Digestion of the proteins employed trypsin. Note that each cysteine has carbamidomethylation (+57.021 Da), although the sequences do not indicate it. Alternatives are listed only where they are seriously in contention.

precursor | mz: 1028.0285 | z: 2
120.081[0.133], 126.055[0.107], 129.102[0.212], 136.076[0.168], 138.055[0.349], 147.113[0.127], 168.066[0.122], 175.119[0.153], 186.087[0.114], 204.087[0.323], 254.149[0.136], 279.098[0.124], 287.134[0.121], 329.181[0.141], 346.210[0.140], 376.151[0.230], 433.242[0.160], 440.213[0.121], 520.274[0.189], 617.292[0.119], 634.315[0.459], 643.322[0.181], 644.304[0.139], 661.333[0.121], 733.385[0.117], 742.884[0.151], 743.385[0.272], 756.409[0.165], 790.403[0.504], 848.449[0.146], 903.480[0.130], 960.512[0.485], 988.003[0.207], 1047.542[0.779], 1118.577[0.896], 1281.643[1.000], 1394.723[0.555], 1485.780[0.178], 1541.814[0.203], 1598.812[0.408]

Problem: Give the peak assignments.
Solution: 120.081 is imm F, 129.102 is y1-H2O+, 136.076 is imm Y, 147.113 is y1+, 186.087 is b2+, 287.134 is b3+, 329.181 is y3-NH3+, 346.210 is y3+, 433.242 is y4+, 440.213 is b5-NH3+, 520.274 is y5+, 617.292 is y6-NH3+, 634.315 is y6+, 643.322 is b7-H2O+, 644.304 is b7-NH3+, 661.333 is b7+, 733.385 is y7+, 756.409 is b8-H2O+, 790.403 is y8+, 903.480 is y9+, 960.512 is y10+, 1047.542 is y11+, 1118.577 is y12+, 1281.643 is y13+, 1394.723 is y14+, 1541.814 is y15+, 1598.812 is y16+

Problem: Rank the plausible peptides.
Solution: GQTGLGFLYASGLGVNSSQAK - near certain

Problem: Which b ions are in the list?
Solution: b2, b3 and b7.

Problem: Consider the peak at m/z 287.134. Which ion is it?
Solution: The peak at m/z 287.134 is the ion b3+, which here means the first 3 residues (GQT), charge 1+.

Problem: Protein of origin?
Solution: Protein sel-1 homolog 1 (Sel1l, Q9Z2G6), residues 253 to 273.